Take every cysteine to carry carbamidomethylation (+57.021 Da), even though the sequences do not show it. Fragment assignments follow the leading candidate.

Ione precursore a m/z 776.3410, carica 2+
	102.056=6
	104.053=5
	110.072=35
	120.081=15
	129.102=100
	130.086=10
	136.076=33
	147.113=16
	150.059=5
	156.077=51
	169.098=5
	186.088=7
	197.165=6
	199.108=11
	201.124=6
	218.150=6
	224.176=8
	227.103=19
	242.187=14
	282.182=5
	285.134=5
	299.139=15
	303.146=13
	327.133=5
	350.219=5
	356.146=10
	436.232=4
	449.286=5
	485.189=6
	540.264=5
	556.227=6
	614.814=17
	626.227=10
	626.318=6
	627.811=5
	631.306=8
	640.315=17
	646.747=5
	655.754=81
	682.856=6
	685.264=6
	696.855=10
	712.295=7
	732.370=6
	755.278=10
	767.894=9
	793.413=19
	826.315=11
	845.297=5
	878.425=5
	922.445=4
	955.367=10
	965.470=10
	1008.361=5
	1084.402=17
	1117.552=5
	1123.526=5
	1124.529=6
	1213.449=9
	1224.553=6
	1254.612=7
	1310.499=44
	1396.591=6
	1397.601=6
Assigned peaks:
655.75 → y10^2
156.08 → y1
1310.50 → y10
110.07 → imm H
136.08 → imm Y
227.10 → PE internal
1084.40 → y8
120.08 → imm F
242.19 → b2
303.15 → y2
826.32 → y6
199.11 → PE-28 internal
755.28 → y5
356.15 → PEE internal
955.37 → y7
1213.45 → y9
224.18 → b2-18
712.30 → y11^2
1397.60 → b11 13C
102.06 → imm E
1396.59 → b11
685.26 → PEEEAE internal
485.19 → PEEE internal
556.23 → PEEEA internal
646.75 → y10-18^2
285.13 → y2-18
Proposed peptide: KLPEEEAECYFH - 0.99
Mods: only the fixed ones
Formula: C69H98N16O23S
Theoretical neutral mass: 1550.6711 Da
Intensity explained: 54%
From protein: Pyridoxine-5'-phosphate oxidase (PNPO, Q9NVS9)
Taxon: Homo sapiens
Precursor neutral mass: 1550.667 Da

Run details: This one is from Homo sapiens. The sample: method: Q Exactive, LC-MS/MS. Fragmentation mode: HCD.